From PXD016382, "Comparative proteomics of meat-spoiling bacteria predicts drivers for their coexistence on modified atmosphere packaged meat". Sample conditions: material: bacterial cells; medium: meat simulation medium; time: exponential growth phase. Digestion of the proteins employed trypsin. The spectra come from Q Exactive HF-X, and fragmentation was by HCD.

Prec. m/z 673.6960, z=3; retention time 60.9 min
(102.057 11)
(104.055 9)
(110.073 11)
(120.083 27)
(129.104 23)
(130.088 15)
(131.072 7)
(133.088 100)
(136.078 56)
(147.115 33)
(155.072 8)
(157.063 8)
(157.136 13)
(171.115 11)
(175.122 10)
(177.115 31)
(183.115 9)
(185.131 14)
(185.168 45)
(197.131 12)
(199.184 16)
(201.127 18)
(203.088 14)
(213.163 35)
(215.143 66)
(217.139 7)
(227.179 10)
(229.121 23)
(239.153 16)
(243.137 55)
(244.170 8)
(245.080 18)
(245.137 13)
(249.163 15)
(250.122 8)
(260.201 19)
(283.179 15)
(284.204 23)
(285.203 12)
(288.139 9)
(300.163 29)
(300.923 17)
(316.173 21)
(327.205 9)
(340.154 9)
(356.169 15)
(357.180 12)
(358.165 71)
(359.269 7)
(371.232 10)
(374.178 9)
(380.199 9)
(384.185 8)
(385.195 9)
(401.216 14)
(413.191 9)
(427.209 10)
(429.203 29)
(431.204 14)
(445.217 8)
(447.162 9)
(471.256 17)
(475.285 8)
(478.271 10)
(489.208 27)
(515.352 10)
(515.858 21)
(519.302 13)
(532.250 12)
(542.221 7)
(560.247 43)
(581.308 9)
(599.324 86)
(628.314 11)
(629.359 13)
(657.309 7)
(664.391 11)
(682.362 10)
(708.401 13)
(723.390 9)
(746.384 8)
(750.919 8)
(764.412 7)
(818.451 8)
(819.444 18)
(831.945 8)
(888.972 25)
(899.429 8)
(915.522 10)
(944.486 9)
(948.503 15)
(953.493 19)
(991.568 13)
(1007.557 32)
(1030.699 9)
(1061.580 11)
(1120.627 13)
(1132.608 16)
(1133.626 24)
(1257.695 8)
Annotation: 147.115 -> y1 +K; 260.201 -> y2 +L; 359.269 -> y3 +V; 708.401 -> y6 +GYE; 1007.557 -> y9 +GEL; 1120.627 -> y10 +I; 1257.695 -> y11 +H; 629.359 -> y11++; 831.945 -> y14++ +YLE; 888.972 -> y15++ +N; 953.493 -> y16++ +E; 243.137 -> b2 +IE; 357.180 -> b3 +N; 899.429 -> b7; 129.104 -> y1-H2O; 130.088 -> y1-NH3; 944.486 -> y16-H2O++; 340.154 -> b3-NH3; 215.143 -> a2; 380.199 -> int. LEH; 102.057 -> imm(E); 110.073 -> imm(H); 136.078 -> imm(Y)
Proposed peptide: IENYLEHIGELGYEVLK
Reliability: 99%
Molecular formula: C93H143N21O29
Theoretical neutral mass: 2018.0361 Da
Intensity explained: 27%
Bond coverage: 10 of 16
Observed mass: 2018.066 Da
Order taken from the database: Y4-E6, G9-L11, G12-E14